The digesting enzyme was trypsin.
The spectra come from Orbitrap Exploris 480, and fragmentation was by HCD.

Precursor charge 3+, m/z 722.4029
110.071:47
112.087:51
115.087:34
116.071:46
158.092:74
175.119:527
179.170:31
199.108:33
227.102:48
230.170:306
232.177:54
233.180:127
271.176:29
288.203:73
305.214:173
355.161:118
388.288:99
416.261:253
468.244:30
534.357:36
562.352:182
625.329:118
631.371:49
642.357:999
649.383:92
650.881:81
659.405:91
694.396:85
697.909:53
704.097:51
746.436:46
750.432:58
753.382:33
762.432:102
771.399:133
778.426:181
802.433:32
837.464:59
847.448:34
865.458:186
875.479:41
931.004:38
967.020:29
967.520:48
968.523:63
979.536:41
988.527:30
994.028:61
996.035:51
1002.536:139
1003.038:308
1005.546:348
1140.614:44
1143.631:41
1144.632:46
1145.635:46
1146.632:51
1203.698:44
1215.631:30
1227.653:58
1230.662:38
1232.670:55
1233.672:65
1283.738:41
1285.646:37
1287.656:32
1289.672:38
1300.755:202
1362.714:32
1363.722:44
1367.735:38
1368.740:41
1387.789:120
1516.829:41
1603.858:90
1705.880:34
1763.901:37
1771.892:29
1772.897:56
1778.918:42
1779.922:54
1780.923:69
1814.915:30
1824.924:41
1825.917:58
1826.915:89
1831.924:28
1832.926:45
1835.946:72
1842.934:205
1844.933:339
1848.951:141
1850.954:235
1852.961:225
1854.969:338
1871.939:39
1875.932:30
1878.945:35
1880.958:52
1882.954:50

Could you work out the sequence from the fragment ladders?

The 3+ precursor at m/z 722.4029 corresponds to a neutral mass of 2164.187 Da.

In the y series, reading runs from the C-terminus and begins at water plus a proton (19.018):
y1 175.119: +156.101 = R
y2 288.203: +113.084 = L/I
y3 416.261: +128.058 = Q
y5 642.357: +226.096 = maybe E + P; order not shown
y6 771.399: +129.042 = E
y7 1203.698: +432.299 = K(+304.21)
y8 1300.755: +97.057 = P
y9 1387.789: +87.034 = S
y10 1516.829: +129.040 = E
y11 1603.858: +87.029 = S
The last y ion falls 561.34 short of MH+, which corresponds to maybe E + K(+304.21); order not shown

Start at 1.007 (a proton) and follow the b series from the N-terminus:
b2 562.352: +561.345 = maybe E + K(+304.21); order not shown
b3 649.383: +87.031 = S
b4 778.426: +129.043 = E
b5 865.458: +87.032 = S

That gives <gap 561.345>SESPK(+304.21)E<gap 226.096>QLR; these steps do not settle the rest. Mass does not tell L from I, so L stands for either.

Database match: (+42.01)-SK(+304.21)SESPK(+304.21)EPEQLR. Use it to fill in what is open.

The gap of 561.345 is (+42.01)-SK(+304.21), calculated 561.345.
The gap of 226.096 is PE, calculated 226.095.
Calculated mass 2164.198 Da; observed 2164.187 Da.

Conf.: confident, 99%
Labelled peaks:
112.087,immonium R-NH3
158.092,y1-NH3
175.119,y1
199.108,int. EP-CO
227.102,int. EP
271.176,y2-NH3
288.203,y2
305.214,tag ion
355.161,int. PEQ
416.261,y3
468.244,int. PEQL
534.357,a2
562.352,b2
625.329,y5-NH3
631.371,b3-H2O
642.357,y5
649.383,b3
650.881,y8 2+
659.405,int. PK(+304.21)E
694.396,y9 2+
697.909,b7 2+
746.436,int. ESPK(+304.21)
750.432,a4
753.382,y6-H2O
762.432,b8 2+
771.399,y6
778.426,b4
802.433,y11 2+
837.464,a5
847.448,b5-H2O
865.458,b5
875.479,b10 2+
1203.698,y7
1283.738,y8-NH3
1300.755,y8
1387.789,y9
1516.829,y10
1603.858,y11